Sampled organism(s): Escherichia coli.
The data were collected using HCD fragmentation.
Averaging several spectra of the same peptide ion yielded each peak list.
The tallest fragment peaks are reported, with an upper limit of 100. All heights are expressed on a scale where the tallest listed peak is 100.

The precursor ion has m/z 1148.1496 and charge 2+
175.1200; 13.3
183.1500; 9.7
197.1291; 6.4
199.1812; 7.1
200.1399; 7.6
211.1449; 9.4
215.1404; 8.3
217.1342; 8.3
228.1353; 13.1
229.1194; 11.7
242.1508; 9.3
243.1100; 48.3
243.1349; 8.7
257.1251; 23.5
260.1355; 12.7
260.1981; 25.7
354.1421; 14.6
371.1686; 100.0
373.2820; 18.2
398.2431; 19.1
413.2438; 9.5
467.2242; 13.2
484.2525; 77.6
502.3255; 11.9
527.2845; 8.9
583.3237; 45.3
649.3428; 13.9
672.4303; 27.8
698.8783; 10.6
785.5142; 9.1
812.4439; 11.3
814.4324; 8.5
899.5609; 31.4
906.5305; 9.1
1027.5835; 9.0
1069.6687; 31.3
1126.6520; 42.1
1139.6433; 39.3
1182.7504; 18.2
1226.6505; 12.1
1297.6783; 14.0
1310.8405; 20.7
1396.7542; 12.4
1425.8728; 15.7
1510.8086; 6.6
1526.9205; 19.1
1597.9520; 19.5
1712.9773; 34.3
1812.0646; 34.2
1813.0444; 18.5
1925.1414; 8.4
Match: (carb)-AQQIVDATDKLAVNIGLEILK (confidence 0.99)
Modifications: carbamylation on the N-terminus
Molecular formula: C101H175N27O33
Monoisotopic mass: 2294.2846 Da
Intensity explained: 85%
Cleavages seen: 17 of 20
Protein: Transaldolase B (talB, P0A870)
Assigned peaks: {"260.1981": "y2", "373.2820": "y3", "502.3255": "y4", "672.4303": "y6", "785.5142": "y7", "899.5609": "y8", "1069.6687": "y10", "1182.7504": "y11", "1310.8405": "y12", "1425.8728": "y13", "1526.9205": "y14", "1597.9520": "y15", "1712.9773": "y16", "1812.0646": "y17", "906.5305": "y17++", "1925.1414": "y18", "243.1100": "b2", "371.1686": "b3", "484.2525": "b4", "583.3237": "b5", "1226.6505": "b11", "1297.6783": "b12", "649.3428": "b12++", "1396.7542": "b13", "698.8783": "b13++", "812.4439": "b15++", "354.1421": "b3-NH3", "467.2242": "b4-NH3", "1139.6433": "parent-NH3++", "200.1399": "internal NI-CO", "215.1404": "internal LE-CO", "228.1353": "internal NI", "242.1508": "internal QI", "243.1349": "internal LE", "257.1251": "internal QQ", "398.2431": "internal LAVN", "413.2438": "internal IGLE", "1813.0444": "y17 isotope"}